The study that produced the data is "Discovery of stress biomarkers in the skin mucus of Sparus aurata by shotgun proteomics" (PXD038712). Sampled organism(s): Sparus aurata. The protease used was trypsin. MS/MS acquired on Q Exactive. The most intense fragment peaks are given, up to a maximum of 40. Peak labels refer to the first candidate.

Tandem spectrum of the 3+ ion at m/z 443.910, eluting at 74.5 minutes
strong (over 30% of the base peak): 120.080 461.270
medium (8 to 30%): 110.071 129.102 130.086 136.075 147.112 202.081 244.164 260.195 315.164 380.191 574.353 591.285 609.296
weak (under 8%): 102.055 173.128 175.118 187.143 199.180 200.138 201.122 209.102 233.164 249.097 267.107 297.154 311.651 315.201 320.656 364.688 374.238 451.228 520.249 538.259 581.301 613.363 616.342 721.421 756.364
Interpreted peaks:
Imm-E: 102.055
Imm-H: 110.071
Imm-F: 120.080
y1-H2O: 129.102
y1-NH3: 130.086
y1: 147.112
int LS-CO: 173.128
int LS: 201.122
int SN: 202.081
int HA: 209.102
int EH-H2O: 249.097
y2: 260.195
int EH: 267.107
int LSN-H2O: 297.154
int LSN: 315.164
y3: 374.238
b3: 380.191
b4: 451.228
y4: 461.270
b5-H2O: 520.249
b5: 538.259
y5: 574.353
a6: 581.301
b6-H2O: 591.285
b6: 609.296
y6: 721.421
b7: 756.364
First choice: LEHASAFLSNLK
Reliability: firm
Mods: none; Elemental formula: C60H96N16O18; Monoisotopic mass: 1328.7089 Da; Share of listed intensity explained: 86%; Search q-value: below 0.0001; Organism: Sparus aurata